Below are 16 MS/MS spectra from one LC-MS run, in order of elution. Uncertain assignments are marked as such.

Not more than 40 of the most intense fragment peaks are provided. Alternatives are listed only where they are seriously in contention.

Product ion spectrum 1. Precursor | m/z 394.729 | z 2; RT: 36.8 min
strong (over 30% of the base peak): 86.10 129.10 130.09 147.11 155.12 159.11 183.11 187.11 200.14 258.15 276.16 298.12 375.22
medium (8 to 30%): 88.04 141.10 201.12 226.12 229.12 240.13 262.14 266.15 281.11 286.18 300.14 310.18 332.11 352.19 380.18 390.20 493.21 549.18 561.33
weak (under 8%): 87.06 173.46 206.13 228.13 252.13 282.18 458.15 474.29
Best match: NISVVEK
Certainty: fairly confident
Chemical formula: C34H61N9O12
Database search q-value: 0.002
Order not shown by the fragments: N1-I2
Peaks accounted for: 86.10 immonium L/I | 87.06 a1+ | 129.10 y1-H2O+ | 130.09 y1-NH3+ | 147.11 y1+ | 159.11 internal SV-CO | 183.11 internal IS-H2O | 187.11 internal SV | 200.14 a2+ | 201.12 internal IS | 228.13 b2+ | 229.12 internal VE | 258.15 y2-H2O+ | 276.16 y2+ | 286.18 internal SVV | 375.22 y3+ | 474.29 y4+ | 561.33 y5+

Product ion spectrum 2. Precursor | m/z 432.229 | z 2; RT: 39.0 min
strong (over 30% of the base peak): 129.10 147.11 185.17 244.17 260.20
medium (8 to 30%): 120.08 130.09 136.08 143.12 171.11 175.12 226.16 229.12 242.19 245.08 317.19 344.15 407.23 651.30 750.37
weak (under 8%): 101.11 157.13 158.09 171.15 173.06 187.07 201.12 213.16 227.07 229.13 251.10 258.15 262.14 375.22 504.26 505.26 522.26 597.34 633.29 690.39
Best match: IVEDYPK
Certainty: confident
Chemical formula: C40H62N8O13
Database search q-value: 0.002
Order not shown by the fragments: none
Peaks accounted for: 101.11 immonium K | 129.10 y1-H2O+ | 130.09 y1-NH3+ | 136.08 immonium Y | 147.11 y1+ | 185.17 a2+ | 201.12 internal VE-CO | 213.16 b2+ | 226.16 y2-H2O+ | 227.07 internal ED-H2O | 229.12 internal VE | 244.17 y2+ | 245.08 internal ED | 344.15 internal VED | 407.23 y3+ | 522.26 y4+ | 633.29 y5-H2O+ | 651.30 y5+ | 750.37 y6+

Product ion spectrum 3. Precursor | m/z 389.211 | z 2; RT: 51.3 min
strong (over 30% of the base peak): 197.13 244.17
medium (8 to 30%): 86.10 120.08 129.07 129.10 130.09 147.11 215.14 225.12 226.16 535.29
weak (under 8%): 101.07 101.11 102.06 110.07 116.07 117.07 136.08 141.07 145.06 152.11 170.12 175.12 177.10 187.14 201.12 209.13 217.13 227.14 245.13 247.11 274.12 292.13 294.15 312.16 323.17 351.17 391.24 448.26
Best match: ELSGFPK
Certainty: fairly confident
Chemical formula: C36H56N8O11
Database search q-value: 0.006
Order not shown by the fragments: E1-L2
Peaks accounted for: 86.10 immonium L/I | 101.11 immonium K | 102.06 a1+ | 117.07 internal SG-CO | 120.08 immonium F | 129.10 y1-H2O+ | 130.09 y1-NH3+ | 145.06 internal SG | 147.11 y1+ | 201.12 internal LS | 215.14 a2+ | 217.13 internal FP-CO | 225.12 b2-H2O+ | 226.16 y2-H2O+ | 227.14 y2-NH3+ | 244.17 y2+ | 245.13 internal FP | 274.12 internal SGF-H2O | 292.13 internal SGF | 312.16 b3-H2O+ | 391.24 y3+ | 448.26 y4+ | 535.29 y5+

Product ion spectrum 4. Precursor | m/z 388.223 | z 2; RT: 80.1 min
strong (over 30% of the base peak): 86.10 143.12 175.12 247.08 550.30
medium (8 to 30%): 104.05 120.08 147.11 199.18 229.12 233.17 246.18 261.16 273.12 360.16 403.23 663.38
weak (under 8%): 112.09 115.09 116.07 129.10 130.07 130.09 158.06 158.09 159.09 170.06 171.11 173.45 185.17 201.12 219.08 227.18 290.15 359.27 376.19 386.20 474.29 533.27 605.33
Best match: GLMDLVK
Certainty: fairly confident
Chemical formula: C34H62N8O10S
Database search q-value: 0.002
Order not shown by the fragments: G1-L2
Peaks accounted for: 86.10 immonium L/I | 104.05 immonium M | 129.10 y1-H2O+ | 130.09 y1-NH3+ | 143.12 a2+ | 147.11 y1+ | 171.11 b2+ | 246.18 y2+ | 359.27 y3+ | 360.16 internal LMD | 474.29 y4+ | 605.33 y5+

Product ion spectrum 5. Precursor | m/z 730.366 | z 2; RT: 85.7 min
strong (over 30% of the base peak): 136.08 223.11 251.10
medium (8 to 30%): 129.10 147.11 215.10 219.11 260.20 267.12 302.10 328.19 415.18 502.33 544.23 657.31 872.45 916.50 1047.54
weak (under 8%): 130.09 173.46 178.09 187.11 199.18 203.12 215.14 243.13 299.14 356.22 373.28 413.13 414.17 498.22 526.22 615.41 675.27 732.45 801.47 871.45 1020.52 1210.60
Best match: SYYMNGEIEIIK
Certainty: fairly confident
Chemical formula: C66H102N14O21S
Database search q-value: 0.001
Order not shown by the fragments: S1-Y2, M4-N5, G6-E7
Peaks accounted for: 129.10 y1-H2O+ | 130.09 y1-NH3+ | 136.08 immonium Y | 147.11 y1+ | 215.14 internal EI-CO | 223.11 a2+ | 243.13 internal EI | 251.10 b2+ | 260.20 y2+ | 356.22 internal IEI | 373.28 y3+ | 414.17 b3+ | 502.33 y4+ | 615.41 y5+ | 801.47 y7+

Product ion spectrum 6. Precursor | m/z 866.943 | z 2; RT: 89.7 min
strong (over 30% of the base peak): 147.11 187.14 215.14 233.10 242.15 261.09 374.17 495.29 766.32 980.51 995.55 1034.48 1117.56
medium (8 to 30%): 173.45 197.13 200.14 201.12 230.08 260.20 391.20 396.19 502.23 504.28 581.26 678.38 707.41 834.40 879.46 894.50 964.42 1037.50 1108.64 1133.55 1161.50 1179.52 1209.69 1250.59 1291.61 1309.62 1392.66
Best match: not identified
A peptide near this m/z would explain some peaks: MELQLHTGDIGNYLK, 2+, precursor 866.44. Ions: 147.11 y1+ | 260.20 y2+ | 261.09 b2+ | 374.17 b3+ | 502.23 b4+ | 707.41 y6+ | 879.46 y8+ | 980.51 y9+ | 1117.56 y10+ | 1309.62 b12+

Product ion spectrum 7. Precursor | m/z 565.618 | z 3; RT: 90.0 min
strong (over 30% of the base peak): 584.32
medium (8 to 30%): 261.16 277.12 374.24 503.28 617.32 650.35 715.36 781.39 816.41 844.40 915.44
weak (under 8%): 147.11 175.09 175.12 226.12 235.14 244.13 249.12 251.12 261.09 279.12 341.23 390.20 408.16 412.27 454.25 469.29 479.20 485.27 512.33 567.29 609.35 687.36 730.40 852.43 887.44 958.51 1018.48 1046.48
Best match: VYNMEVDIIYAAHR via the M+1 peak
Certainty: leaning
Other candidates: VYNM(+15.99)DVNIIYAAHR (doubtful)
Peaks accounted for under the best match: 175.12 y1+ | 235.14 a2+ | 454.25 y4+ | 617.32 y5+ | 730.40 y6+ | 958.51 y8+
Probably mixed in: RIAAGDMEAMFELNK, 3+, precursor 565.95. Ions: 147.11 y1+ | 261.16 y2+ | 341.23 b3+ | 374.24 y3+ | 412.27 b4+ | 469.29 b5+ | 503.28 y4+ | 584.32 b6+ | 650.35 y5+ | 715.36 b7+ | 781.39 y6+ | 844.40 b8+ | 852.43 y7+ | 915.44 b9+ | 1046.48 b10+

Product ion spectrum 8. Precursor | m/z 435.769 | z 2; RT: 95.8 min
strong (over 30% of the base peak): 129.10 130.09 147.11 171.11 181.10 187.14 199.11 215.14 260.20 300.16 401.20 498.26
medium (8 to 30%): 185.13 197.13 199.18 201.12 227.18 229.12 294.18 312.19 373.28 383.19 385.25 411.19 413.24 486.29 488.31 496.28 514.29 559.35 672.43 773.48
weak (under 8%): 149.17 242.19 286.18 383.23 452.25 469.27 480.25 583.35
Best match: (+42.01)-NLVEILK
Certainty: tentative
Peaks accounted for: 129.10 y1-H2O+ | 130.09 y1-NH3+ | 147.11 y1+ | 242.19 y2-H2O+ | 260.20 y2+ | 373.28 y3+ | 480.25 b4-H2O+ | 498.26 b4+

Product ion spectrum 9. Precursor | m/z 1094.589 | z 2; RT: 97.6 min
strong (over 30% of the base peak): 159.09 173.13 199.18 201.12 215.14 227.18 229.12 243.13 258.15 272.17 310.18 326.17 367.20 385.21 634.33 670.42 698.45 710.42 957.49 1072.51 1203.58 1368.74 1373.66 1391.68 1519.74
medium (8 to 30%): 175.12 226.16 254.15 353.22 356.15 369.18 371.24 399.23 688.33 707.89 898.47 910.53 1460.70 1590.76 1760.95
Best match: KVVGITAGASTPEETIMNIEK
Certainty: fairly confident
Chemical formula: C94H162N24O33S
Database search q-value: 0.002
Order not shown by the fragments: K1-T6, G8-A9, S10-I16, M17-K21
Peaks accounted for: 258.15 y2-H2O+ | 634.33 y5+ | 1373.66 y12-H2O+ | 1391.68 y12+ | 1519.74 y14+ | 1590.76 y15+

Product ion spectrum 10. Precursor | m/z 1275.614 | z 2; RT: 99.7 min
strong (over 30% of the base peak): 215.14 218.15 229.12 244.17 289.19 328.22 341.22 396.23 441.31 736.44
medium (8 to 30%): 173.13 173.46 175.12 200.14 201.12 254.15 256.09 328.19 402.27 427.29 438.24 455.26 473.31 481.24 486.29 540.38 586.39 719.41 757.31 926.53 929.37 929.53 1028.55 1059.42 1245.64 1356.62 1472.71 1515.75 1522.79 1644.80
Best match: no peptide assigned

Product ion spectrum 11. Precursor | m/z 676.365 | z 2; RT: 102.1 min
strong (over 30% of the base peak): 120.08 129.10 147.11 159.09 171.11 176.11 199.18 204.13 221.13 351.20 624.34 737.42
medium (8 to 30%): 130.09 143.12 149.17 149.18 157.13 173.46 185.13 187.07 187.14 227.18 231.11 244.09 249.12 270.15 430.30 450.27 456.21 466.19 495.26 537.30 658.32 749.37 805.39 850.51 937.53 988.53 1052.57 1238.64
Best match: not identified
A peptide near this m/z would explain some peaks: IGENSIISSVFGK, 2+, precursor 675.87. Ions: 147.11 y1+ | 171.11 b2+ | 204.13 y2+ | 351.20 y3+ | 450.27 y4+ | 537.30 y5+ | 624.34 y6+ | 737.42 y7+ | 850.51 y8+ | 937.53 y9+

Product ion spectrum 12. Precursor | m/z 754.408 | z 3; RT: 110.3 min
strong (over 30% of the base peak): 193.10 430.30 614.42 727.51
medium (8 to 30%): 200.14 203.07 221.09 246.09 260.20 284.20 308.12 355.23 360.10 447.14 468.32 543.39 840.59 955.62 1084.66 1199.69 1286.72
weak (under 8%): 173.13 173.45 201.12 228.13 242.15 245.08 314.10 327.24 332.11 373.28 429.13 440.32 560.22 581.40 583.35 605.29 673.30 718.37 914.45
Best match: NISFNINKGEIISIIGESGAGK
Certainty: tentative
Peaks accounted for: 200.14 a2+ | 228.13 b2+ | 605.29 y7+ | 718.37 y8+
Probably mixed in: GYSDEDLLALGLIK, 2+, precursor 753.91. Ions: 221.09 b2+ | 260.20 y2+ | 308.12 b3+ | 373.28 y3+ | 430.30 y4+ | 543.39 y5+ | 614.42 y6+ | 727.51 y7+ | 840.59 y8+ | 955.62 y9+ | 1084.66 y10+ | 1199.69 y11+ | 1286.72 y12+

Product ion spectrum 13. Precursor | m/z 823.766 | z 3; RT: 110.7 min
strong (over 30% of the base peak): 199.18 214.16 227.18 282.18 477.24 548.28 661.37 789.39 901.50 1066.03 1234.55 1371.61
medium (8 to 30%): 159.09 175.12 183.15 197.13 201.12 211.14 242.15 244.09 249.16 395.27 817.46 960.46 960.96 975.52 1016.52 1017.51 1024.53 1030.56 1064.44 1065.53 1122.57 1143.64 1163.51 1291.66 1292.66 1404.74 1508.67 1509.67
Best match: unassigned

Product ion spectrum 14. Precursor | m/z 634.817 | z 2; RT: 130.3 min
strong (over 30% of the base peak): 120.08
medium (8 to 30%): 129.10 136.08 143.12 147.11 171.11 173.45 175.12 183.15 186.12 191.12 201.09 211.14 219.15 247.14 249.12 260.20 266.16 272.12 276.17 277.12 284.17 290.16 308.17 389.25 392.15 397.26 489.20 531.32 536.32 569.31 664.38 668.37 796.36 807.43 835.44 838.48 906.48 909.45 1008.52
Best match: no reliable match
A peptide near this m/z would explain some peaks: GIHPEFDLVVFEDMAGNQFLTR, 4+, precursor 634.56. Ions: 171.11 b2+ | 175.12 y1+ | 276.17 y2+ | 308.17 b3+ | 389.25 y3+ | 536.32 y4+ | 664.38 y5+ | 796.36 b7+ | 835.44 y7+ | 906.48 y8+ | 909.45 b8+ | 1008.52 b9+

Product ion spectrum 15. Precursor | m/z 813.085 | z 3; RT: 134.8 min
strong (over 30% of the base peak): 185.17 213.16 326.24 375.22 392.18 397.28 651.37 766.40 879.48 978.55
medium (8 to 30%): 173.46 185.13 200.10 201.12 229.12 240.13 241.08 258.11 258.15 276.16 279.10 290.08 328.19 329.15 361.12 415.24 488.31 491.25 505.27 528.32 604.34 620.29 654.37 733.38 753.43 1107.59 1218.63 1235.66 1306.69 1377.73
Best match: VIIAMGSVC(+57.02)EAAQEVIDYLVEK
Certainty: confident
Chemical formula: C107H177N25O35S2
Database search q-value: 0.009
Order not shown by the fragments: V1-I2, G6-E10, E21-K22
Peaks accounted for: 185.13 internal IA | 185.17 a2+ | 200.10 internal AQ | 201.12 internal EV-CO | 213.16 b2+ | 229.12 internal EV | 258.11 internal QE | 258.15 y2-H2O+ | 276.16 y2+ | 279.10 internal DY | 290.08 internal C(+57.02)E | 326.24 b3+ | 328.19 internal VID | 329.15 internal AQE | 361.12 internal C(+57.02)EA | 375.22 y3+ | 392.18 internal IDY | 397.28 b4+ | 488.31 y4+ | 491.25 internal VIDY | 505.27 internal IDYL | 528.32 b5+ | 651.37 y5+ | 654.37 b7-H2O+ | 753.43 b8-H2O+ | 766.40 y6+ | 879.48 y7+ | 978.55 y8+ | 1107.59 y9+ | 1218.63 y10-NH3+ | 1235.66 y10+ | 1306.69 y11+ | 1377.73 y12+

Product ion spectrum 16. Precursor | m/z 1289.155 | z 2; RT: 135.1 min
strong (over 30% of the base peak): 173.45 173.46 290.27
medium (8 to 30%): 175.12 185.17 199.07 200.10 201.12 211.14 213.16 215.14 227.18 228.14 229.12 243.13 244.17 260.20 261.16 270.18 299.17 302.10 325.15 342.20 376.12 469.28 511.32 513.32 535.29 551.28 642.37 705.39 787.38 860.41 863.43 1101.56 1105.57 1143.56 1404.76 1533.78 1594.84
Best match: not identified

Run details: This sample is of Fusobacterium nucleatum subsp. nucleatum ATCC 23726 origin. The enzyme used for digestion was trypsin. The measurements used Orbitrap Fusion as the mass spectrometer and HCD for fragmentation.